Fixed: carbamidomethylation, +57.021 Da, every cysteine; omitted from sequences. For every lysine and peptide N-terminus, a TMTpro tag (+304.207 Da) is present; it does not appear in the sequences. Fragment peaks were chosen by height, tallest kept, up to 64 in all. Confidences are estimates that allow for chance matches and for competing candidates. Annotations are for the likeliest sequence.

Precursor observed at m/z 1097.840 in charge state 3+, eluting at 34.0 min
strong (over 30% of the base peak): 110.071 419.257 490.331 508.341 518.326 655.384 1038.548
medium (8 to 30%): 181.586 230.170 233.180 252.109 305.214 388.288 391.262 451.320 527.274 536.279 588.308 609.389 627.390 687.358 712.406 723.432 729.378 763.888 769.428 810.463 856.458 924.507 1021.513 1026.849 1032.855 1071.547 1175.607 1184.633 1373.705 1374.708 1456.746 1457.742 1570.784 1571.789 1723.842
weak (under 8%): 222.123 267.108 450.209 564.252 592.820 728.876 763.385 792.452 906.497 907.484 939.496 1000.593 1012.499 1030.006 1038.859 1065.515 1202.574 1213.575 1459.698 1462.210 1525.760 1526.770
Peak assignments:
* 419.257 = b1
* 655.384 = b3
* 518.326 = b2
* 490.331 = a2
* 508.341 = y2
* 110.071 = imm. H
* 1038.548 = y7
* 627.390 = a3
* 305.214 = whole tag
* 1071.547 = b8
* 924.507 = y6
* 609.389 = y3
* 810.463 = y5
* 451.320 = y1
* 712.406 = b4
* 588.308 = y8 2+
* 723.432 = y4
* 252.109 = int(HN)
* 769.428 = b5
* 687.358 = y10 2+
* 1184.633 = b9
* 536.279 = b8 2+
* 1175.607 = y8
* 1374.708 = y10 isotope
* 391.262 = a1
* 1373.705 = y10
* 527.274 = b8-H2O 2+
* 1571.789 = b13 isotope
* 1457.742 = b12 isotope
* 1570.784 = b13
* 729.378 = b12 2+ isotope
* 856.458 = b6
* 1456.746 = b12
* 906.497 = y6-H2O
* 939.496 = b7-H2O
* 564.252 = int(PTHNN)
* 728.876 = b12 2+
* 907.484 = y6-NH3
* 450.209 = int(PTHN)
* 592.820 = b9 2+
* 792.452 = y5-H2O
Match: NVHGGSTNLGTNNS(ph)T(ph)PTHNNSNTGK
ID confidence: high
Other candidates: NVHGGSTNLGT(ph)NNST(ph)PTHNNSNTGK, very low
Positional isomers that this scan does not fully resolve.
Modified residues: phosphorylation on S14 and phosphorylation on T15
Chemical formula: C115[13C]14H211N39[15N]4O53P2
Monoisotopic mass: 3290.4964 Da
Matched intensity: 78%
Organism: Plasmodium falciparum

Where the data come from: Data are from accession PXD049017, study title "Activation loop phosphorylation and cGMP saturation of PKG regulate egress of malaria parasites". Species: Plasmodium falciparum 3D7. Peptides were produced with trypsin as the protease. Instrument: Orbitrap Eclipse (fragmentation by HCD).